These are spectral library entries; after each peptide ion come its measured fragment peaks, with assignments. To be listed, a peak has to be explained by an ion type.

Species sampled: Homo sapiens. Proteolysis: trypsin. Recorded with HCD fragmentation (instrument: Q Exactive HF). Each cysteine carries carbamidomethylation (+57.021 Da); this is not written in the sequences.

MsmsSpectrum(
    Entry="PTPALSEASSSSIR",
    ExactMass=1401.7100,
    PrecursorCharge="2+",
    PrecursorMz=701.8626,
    peaks=[(171.113, 4144, "a2"), (175.119, 2484, "y1"), (181.097, 847, "b2-H2O"), (199.107, 2473, "b2"), (270.145, 400, "int TPA"), (278.150, 698, "b3-H2O"), (282.181, 2666, "int PAL"), (367.197, 1338, "b4"), (369.211, 542, "int PALS"), (383.229, 355, "int TPAL"), (462.269, 323, "y4"), (480.282, 460, "b5"), (549.297, 642, "y5"), (602.812, 4530, "y12 2+"), (636.331, 2048, "y6"), (653.334, 618, "y13 2+"), (707.368, 4378, "y7"), (836.412, 3400, "y8"), (905.437, 492, "y9-H2O"), (923.443, 10000, "y9"), (1018.514, 418, "y10-H2O"), (1036.527, 5877, "y10"), (1107.565, 3327, "y11"), (1204.618, 5910, "y12"), (1305.675, 599, "y13")]
)
Probability correct: 99%

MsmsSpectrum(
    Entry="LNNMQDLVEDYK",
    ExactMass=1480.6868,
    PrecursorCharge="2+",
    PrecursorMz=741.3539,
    peaks=[(129.102, 6802, "y1-H2O"), (136.076, 10000, "imm(Y)"), (147.113, 4807, "y1"), (211.108, 4659, "b2-NH3"), (228.134, 9278, "b2"), (310.176, 4652, "y2"), (342.177, 6658, "b3"), (425.202, 2352, "y3"), (554.245, 5868, "y4"), (653.318, 4553, "y5"), (766.399, 4740, "y6"), (881.428, 7696, "y7"), (992.457, 2751, "y8-NH3"), (1009.481, 4432, "y8"), (1140.522, 2798, "y9")]
)
Probability correct: 99%